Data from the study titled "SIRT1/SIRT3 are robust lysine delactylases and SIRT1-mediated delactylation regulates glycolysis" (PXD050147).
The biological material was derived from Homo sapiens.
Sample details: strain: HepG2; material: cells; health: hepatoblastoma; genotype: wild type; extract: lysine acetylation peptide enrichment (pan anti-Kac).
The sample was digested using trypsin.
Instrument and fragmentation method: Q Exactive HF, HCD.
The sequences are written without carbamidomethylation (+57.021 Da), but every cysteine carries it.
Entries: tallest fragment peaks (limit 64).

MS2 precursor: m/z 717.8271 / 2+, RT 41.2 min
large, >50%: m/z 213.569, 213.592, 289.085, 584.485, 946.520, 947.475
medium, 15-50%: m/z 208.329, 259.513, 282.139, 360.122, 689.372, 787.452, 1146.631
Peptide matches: {"(+42.01)-MDAQCSAK(+42.01)VNAR": "fairly confident, 90%"}
Formula: C56H95N19O21S2; Monoisotopic mass: 1433.6391 Da; Bonds covered: 4 of 11; From protein: Choline-phosphate cytidylyltransferase A (PCYT1A, P49585); Residues: 1-12; Taxon: Homo sapiens; Order taken from the database: M1-D2, S6-R12
Ions assigned: 947.475 = y8 | 289.085 = b2 | 787.452 = y7 | 360.122 = b3